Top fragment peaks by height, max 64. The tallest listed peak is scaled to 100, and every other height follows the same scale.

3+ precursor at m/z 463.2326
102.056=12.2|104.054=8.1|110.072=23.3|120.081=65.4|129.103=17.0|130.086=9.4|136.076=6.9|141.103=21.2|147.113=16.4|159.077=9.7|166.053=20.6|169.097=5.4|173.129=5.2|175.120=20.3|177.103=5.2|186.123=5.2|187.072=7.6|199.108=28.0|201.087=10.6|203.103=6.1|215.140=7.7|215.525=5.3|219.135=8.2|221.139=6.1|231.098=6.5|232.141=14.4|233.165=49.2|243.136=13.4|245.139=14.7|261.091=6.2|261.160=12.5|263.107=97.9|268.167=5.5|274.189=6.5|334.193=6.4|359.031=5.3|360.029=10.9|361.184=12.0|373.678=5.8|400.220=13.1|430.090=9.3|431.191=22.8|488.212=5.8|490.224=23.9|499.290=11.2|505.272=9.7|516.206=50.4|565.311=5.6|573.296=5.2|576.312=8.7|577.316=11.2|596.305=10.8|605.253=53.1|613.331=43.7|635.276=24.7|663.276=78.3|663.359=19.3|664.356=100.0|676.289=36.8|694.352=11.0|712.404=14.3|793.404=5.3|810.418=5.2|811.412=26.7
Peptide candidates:
- K[Carbamidomethyl]VDVNVADEEGR	0.80
- [Carbamidomethyl]-KVDVNVADEEGR	0.10
Too few site-determining ions to place the modification firmly.
From protein: Acyl-CoA-binding domain-containing protein 6 (ACBD6, E1C483)
Protein positions: 168-179
Organism: Gallus gallus
Measured neutral mass: 1386.676 Da
Peaks accounted for under the best match:
ion	m/z
y5+	605.253
b5+	613.331
y6+	676.289
y4+	490.224
y1+	175.120
y2+	232.141
b6+	712.404
b3+	400.220
immonium E	102.056
y3+	361.184
b4+	499.290
b5-NH3+	596.305
b2-NH3+	268.167

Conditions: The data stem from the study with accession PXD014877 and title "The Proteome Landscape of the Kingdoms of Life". Proteins were cut into peptides with trypsin. The peptide ions were fragmented by HCD; the mass spectrometer was Q Exactive.